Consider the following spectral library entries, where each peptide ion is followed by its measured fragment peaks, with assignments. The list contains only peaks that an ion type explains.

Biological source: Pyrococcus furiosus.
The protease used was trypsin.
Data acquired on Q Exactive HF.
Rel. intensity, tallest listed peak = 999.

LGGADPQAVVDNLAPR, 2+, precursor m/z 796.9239
#1 226.119   826 internal PQ
#2 228.135   214 b(3)
#3 272.173   376 y(2)
#4 297.156   382 internal PQA
#5 301.113   520 internal GGAD
#6 343.208   270 y(3)
#7 570.335   881 y(5)
#8 784.436   423 y(7)
#9 883.508   354 y(8)
#10 954.539   870 y(9)
#11 1179.635   999 y(11)
Chance of being right: 0.99

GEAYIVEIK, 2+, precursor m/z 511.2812
#1 129.102   197 y(1)-H2O
#2 130.086   165 y(1)-NH3
#3 136.076   434 immonium Y
#4 147.113   271 y(1)
#5 159.076   726 a(2)
#6 185.165   57 internal IV-CO
#7 187.071   999 b(2)
#8 207.113   255 internal AY-CO
#9 213.159   153 internal IV
#10 229.117   150 internal VE
#11 235.108   255 internal AY
#12 242.186   30 y(2)-H2O
#13 249.159   74 internal YI-CO
#14 258.108   246 b(3)
#15 260.197   400 y(2)
#16 277.153   157 internal YI
#17 342.202   245 internal IVE
#18 348.191   194 internal AYI
#19 371.229   240 y(3)-H2O
#20 376.220   64 internal YIV
#21 447.256   49 internal AYIV
#22 488.304   306 y(4)
#23 505.266   56 internal YIVE
#24 601.391   240 y(5)
#25 764.450   175 y(6)
#26 835.483   159 y(7)
Chance of being right: 0.99

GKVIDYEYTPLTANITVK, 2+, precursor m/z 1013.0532
#1 129.102   565 y(1)-H2O
#2 136.076   144 immonium Y
#3 147.113   126 y(1)
#4 185.164   70 internal VI-CO
#5 186.124   999 b(2)
#6 213.161   101 internal VI
#7 246.181   98 y(2)
#8 267.182   516 b(3)-H2O
#9 285.192   510 b(3)
#10 312.193   143 internal TPL
#11 347.227   307 y(3)
#12 398.277   132 b(4)
#13 408.142   91 internal DYE
#14 460.312   62 y(4)
#15 497.272   106 internal PLTAN
#16 513.306   146 b(5)
#17 574.358   103 y(5)
#18 610.355   91 internal PLTANI
#19 676.378   60 b(6)
#20 746.441   126 y(7)
#21 956.583   427 y(9)
#22 1057.628   221 y(10)
#23 1069.529   117 b(9)
#24 1220.692   67 y(11)
Chance of being right: 0.99

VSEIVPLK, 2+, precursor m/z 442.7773
#1 129.102   161 y(1)-H2O
#2 130.087   141 y(1)-NH3
#3 147.113   216 y(1)
#4 159.113   254 a(2)
#5 169.098   32 b(2)-H2O
#6 187.108   83 b(2)
#7 260.198   59 y(2)
#8 298.137   44 b(3)-H2O
#9 357.250   999 y(3)
#10 456.319   158 y(4)
#11 569.408   48 y(5)
#12 698.440   67 y(6)
Chance of being right: 0.99

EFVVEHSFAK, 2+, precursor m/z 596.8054
#1 110.072   331 immonium H
#2 120.081   490 immonium F
#3 129.103   404 y(1)-H2O
#4 130.087   248 y(1)-NH3
#5 147.113   333 y(1)
#6 201.124   77 y(2)-NH3
#7 218.150   80 y(2)
#8 225.099   50 internal HS
#9 247.145   64 internal FV
#10 249.124   999 a(2)
#11 259.110   73 b(2)-H2O
#12 267.109   78 internal EH
#13 277.119   522 b(2)
#14 358.178   138 b(3)-H2O
#15 365.220   122 y(3)
#16 409.214   60 y(7)^2
#17 452.250   137 y(4)
#18 453.208   63 internal VEHS
#19 589.311   277 y(5)
#20 700.341   75 y(6)-H2O
#21 718.351   342 y(6)
#22 817.423   257 y(7)
#23 916.486   115 y(8)
Chance of being right: 0.99